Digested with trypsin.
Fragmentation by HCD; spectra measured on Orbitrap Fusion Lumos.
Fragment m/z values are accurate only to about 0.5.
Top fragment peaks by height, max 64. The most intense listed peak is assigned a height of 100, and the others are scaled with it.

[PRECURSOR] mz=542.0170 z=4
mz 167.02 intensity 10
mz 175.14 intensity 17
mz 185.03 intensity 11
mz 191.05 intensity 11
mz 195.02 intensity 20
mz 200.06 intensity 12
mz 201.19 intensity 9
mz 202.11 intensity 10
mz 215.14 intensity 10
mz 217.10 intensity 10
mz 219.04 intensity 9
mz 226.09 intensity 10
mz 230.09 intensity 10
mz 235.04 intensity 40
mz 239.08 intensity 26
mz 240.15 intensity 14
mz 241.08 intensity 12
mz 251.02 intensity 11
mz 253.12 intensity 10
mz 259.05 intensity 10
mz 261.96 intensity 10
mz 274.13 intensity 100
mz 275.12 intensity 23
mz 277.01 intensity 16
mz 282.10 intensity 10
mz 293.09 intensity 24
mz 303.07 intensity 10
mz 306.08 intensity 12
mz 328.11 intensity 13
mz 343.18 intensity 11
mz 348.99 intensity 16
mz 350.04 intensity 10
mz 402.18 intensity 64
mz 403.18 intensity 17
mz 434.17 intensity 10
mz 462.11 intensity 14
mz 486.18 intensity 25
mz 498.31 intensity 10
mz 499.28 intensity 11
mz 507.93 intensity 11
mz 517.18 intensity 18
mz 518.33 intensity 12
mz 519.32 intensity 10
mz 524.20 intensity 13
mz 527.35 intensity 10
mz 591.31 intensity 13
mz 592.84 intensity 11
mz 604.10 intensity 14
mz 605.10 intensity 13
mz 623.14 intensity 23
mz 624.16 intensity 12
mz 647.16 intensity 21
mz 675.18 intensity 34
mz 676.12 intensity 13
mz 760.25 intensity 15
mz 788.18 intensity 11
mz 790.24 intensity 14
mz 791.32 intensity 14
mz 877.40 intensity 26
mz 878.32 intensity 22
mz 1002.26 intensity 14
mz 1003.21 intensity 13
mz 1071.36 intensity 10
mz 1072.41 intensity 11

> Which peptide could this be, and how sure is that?
M(+15.99)SNIEEFVQGHSSSVDVRK [very high, 99%]

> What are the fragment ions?
y3 402.18
b2 235.04
y8 877.40
y4 517.18
y3 13C 403.18
b3 348.99
b4 462.11
y7 790.24
y9^2+ 507.93
y4^2+ 259.05
y2 303.07

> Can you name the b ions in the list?
b2, b3 and b4.

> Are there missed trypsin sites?
The peptide has 1, after R18.